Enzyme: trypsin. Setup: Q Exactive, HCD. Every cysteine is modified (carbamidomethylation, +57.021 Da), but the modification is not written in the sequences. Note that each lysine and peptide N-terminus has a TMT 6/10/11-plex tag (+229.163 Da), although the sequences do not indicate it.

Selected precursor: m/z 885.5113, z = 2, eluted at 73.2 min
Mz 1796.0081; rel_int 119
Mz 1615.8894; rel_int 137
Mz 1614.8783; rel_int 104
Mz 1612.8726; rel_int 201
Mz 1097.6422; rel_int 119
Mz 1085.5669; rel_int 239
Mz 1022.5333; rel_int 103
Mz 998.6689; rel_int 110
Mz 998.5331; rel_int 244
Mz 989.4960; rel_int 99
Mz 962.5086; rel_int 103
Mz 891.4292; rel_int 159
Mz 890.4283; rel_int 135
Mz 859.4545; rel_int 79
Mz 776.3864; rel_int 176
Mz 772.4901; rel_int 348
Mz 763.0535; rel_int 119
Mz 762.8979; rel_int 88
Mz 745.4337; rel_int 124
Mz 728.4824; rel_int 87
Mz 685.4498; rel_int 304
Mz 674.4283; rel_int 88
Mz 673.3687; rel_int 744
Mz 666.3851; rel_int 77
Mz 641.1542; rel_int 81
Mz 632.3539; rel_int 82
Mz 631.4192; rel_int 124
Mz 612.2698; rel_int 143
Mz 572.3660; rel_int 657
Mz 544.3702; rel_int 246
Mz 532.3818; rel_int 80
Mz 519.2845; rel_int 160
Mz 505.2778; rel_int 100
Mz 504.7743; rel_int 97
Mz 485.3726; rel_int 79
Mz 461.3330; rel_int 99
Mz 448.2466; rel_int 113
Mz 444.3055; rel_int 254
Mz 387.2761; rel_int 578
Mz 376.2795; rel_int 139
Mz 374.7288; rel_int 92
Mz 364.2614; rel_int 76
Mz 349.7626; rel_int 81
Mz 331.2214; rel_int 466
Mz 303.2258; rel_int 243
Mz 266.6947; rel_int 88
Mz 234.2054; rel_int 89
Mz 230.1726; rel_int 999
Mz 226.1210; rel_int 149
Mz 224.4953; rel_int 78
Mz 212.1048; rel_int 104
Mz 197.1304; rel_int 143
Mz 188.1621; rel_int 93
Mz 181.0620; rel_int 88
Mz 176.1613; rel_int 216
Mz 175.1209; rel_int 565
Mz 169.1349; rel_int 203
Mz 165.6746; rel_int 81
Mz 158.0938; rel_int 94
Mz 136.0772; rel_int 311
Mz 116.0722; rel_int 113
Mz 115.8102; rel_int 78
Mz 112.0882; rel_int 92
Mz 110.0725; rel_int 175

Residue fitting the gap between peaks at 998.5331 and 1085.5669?
Subtraction gives 87.0338, which matches the residue mass of serine (S) (87.0320).

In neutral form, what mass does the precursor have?
1769.008 Da, i.e. (m/z − 1.00728) × 2.

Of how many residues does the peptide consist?
14 amino acid residues.

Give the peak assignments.
- y1, 175.1209
- y3, 387.2761
- y6, 673.3687
- y9, 998.5331
- y10, 1085.5669
- b1, 331.2214
- b2, 444.3055
- b3, 572.3660
- b4, 685.4498
- b5, 772.4901
- b8, 1097.6422
- y1-NH3, 158.0938
- a1, 303.2258
- a3, 544.3702
- internal PLDNGD, 612.2698
- imm. R-NH3, 112.0882
- intact tag, 230.1726

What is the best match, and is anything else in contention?
TLQISPLDNGDLVR - 99%